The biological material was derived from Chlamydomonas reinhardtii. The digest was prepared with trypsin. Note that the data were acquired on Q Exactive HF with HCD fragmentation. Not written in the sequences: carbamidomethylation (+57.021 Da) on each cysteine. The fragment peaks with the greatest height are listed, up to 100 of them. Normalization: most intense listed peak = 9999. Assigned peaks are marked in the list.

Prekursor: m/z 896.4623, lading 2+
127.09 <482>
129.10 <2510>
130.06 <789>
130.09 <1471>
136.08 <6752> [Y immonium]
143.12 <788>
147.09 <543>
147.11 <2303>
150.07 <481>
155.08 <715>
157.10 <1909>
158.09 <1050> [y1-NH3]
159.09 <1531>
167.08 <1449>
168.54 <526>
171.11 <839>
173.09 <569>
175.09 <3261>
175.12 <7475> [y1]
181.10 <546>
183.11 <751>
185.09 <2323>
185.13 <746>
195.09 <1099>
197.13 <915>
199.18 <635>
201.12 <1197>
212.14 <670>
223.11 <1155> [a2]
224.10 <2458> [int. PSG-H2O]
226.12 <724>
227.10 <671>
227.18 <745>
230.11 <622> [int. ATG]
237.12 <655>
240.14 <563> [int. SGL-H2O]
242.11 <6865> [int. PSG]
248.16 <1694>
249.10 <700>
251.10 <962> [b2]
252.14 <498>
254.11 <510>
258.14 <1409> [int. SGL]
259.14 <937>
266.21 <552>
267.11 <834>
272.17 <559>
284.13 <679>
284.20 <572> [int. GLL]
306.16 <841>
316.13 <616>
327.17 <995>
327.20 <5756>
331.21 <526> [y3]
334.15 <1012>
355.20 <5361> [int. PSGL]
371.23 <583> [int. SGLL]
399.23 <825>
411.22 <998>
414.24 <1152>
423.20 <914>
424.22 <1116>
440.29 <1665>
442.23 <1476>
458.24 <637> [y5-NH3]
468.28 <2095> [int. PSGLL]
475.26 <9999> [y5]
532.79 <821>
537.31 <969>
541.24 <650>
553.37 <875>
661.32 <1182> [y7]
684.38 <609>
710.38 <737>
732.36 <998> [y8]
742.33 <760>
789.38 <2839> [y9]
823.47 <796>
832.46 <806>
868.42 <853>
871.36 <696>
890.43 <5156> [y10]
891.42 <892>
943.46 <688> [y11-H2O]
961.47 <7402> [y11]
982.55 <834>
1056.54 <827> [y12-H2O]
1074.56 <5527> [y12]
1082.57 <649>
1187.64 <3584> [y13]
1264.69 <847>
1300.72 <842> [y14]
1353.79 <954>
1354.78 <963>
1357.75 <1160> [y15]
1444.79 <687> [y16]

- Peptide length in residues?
  Length: 19 residues.

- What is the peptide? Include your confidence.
  YSPSGLLLATGAADGSGVR
ID confidence: 99%

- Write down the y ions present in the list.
  y1, y3, y5, y7, y8, y9, y10, y11, y12, y13, y14, y15 and y16.

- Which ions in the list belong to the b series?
  b2.

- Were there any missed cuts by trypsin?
  Missed cleavages: none.

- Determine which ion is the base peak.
  The signal at m/z 475.26 is annotated y5: the last 5 residues (GSGVR), charge 1+.